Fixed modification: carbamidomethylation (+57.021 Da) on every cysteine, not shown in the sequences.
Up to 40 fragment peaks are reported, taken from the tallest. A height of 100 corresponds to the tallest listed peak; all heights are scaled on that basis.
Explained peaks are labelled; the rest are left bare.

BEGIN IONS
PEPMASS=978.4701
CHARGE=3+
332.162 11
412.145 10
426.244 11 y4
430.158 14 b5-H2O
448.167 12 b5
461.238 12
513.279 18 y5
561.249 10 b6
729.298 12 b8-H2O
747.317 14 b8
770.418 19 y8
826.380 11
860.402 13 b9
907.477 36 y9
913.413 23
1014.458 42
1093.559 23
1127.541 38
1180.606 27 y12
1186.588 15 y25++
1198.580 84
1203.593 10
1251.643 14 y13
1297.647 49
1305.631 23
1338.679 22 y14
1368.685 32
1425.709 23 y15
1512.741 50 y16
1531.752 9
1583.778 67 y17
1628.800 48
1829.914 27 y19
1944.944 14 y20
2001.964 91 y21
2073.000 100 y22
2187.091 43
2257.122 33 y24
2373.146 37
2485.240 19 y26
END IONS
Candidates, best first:
1) SSDSALDALAGDFVASSSASSVHSAVSGPPR isolated at M+1	confident
Chemical formula: C122H194N36O48
Calculated monoisotopic mass: 2931.3846 Da
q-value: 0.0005
Source protein: Calpastatin (cast, A0A8M3ALB2)
Species: Danio rerio
Neutral mass: 2932.388 Da (M+1 peak)

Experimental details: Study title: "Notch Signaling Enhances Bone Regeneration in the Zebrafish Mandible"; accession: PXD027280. Species sampled: Danio rerio. Experimental condition: material: regenerating mandible tissue. The digesting enzyme was trypsin. Source instrument: Q Exactive HF. Fragment m/z values are singly charged equivalents where a charge could be assigned, and as recorded otherwise.